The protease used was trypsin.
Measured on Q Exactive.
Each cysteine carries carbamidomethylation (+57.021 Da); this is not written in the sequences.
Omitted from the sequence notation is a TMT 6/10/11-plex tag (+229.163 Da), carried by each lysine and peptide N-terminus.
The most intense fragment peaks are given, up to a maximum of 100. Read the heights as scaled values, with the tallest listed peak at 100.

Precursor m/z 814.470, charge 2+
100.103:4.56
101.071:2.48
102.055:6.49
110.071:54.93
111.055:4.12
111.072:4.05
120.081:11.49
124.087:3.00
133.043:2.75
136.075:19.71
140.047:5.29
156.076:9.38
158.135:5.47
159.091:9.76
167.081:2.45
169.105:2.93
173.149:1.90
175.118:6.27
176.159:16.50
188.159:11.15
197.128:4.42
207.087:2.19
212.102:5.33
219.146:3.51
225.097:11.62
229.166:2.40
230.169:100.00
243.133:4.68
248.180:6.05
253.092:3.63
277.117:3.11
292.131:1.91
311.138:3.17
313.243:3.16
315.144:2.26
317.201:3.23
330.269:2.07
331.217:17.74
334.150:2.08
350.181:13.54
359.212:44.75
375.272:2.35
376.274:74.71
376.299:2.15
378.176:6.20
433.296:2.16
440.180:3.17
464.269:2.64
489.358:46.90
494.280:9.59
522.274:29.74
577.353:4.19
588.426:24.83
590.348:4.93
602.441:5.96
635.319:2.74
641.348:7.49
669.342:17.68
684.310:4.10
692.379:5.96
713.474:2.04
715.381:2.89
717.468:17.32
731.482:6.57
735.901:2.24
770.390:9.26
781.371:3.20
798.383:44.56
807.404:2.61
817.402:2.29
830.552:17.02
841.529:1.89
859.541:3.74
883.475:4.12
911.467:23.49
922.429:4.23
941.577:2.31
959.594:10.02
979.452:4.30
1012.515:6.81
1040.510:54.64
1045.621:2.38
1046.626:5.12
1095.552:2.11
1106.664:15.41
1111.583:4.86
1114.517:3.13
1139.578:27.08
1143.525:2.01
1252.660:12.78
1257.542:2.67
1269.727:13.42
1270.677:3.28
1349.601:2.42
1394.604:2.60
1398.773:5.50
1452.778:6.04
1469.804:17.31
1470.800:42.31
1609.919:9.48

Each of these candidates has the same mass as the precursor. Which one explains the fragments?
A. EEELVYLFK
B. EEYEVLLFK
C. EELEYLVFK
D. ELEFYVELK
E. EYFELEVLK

EYFELEVLK, listed as E. The b and y ions that match come to 4 for A, 4 for B, 4 for C, 8 for D and 16 for E.

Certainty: almost certain
Explained peaks: y1 at 376.274 | y2 at 489.358 | y3 at 588.426 | y4 at 717.468 | y5 at 830.552 | y6 at 959.594 | y7 at 1106.664 | y8 at 1269.727 | b1 at 359.212 | b2 at 522.274 | b3 at 669.342 | b4 at 798.383 | b5 at 911.467 | b6 at 1040.510 | b7 at 1139.578 | b8 at 1252.660 | y6-H2O at 941.577 | a1 at 331.217 | a2 at 494.280 | a3 at 641.348 | a4 at 770.390 | a5 at 883.475 | a6 at 1012.515 | a7 at 1111.583 | int. EL at 243.133 | int. FE at 277.117 | int. YF at 311.138 | int. YFE at 440.180 | immonium E at 102.055 | immonium F at 120.081 | immonium Y at 136.075 | whole tag at 230.169